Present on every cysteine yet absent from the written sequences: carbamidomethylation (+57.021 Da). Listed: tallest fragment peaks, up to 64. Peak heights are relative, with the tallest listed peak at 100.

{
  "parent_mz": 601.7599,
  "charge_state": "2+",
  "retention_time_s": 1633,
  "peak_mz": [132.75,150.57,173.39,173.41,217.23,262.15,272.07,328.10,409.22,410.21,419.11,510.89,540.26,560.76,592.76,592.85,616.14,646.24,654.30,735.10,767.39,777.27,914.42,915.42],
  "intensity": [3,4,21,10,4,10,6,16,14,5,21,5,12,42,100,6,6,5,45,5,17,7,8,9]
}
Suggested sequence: QCM(+15.99)INMFSR, probability 0.99
Mods: oxidation on M3
Chemical formula: C48H79N15O15S3
Mass error: +0.9 ppm
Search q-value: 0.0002
From protein: Putative endoribonuclease L-PSP (FEAC_12570, A0A0D8FUH2)
Protein positions: 68-76
Precursor neutral mass: 1201.505 Da
Order not fixed by the main ion series: Q1-C2, S8-R9
Interpreted peaks: 592.76 is prec-H2O^2+, 654.30 is y5, 419.11 is b3-NH3, 767.39 is y6, 409.22 is y3, 540.26 is y4, 262.15 is y2, 915.42 is y7 M+1, 914.42 is y7, 777.27 is b6-NH3, 272.07 is b2-NH3, 646.24 is b5-NH3

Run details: The material is from Ferrimicrobium acidiphilum DSM 19497. Sample details: run type: fraction series; strain: DSM 19497; material: cells; fraction: basic reverse phase fraction 12. Proteins were digested with trypsin. Tandem mass spectra were obtained on Orbitrap Fusion by means of HCD fragmentation.